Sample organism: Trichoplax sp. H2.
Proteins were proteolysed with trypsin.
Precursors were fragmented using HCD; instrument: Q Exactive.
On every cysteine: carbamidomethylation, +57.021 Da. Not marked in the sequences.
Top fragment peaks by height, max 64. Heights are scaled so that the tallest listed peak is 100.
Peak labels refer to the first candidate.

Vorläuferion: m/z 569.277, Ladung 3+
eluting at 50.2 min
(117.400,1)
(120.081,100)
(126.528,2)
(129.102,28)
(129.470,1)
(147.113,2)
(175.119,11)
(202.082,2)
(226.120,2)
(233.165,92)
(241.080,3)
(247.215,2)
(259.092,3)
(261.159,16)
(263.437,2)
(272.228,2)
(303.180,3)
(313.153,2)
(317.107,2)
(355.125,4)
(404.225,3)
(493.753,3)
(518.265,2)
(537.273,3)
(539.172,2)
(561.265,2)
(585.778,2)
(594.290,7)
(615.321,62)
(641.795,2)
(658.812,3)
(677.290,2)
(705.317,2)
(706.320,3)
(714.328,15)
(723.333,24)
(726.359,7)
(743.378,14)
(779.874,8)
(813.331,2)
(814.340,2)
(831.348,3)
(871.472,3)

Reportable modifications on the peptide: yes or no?
No modifications to list.

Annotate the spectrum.
175.119 y1; 303.180 y2; 404.225 y3; 518.265 y4; 615.321 y5; 743.378 y6; 871.472 y7; 493.753 y8++; 537.273 y9++; 594.290 y10++; 658.812 y11++; 723.333 y12++; 779.874 y13++; 261.159 b2; 714.328 y12-H2O++; 585.778 b10-H2O++; 233.165 a2; 202.082 int(NS); 226.120 int(QP); 241.080 int(EE-H2O); 259.092 int(EE); 313.153 int(PNT); 317.107 int(NSD); 120.081 imm. F

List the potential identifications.
FIEENSDKQPNTQR (confident)

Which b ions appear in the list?
b2.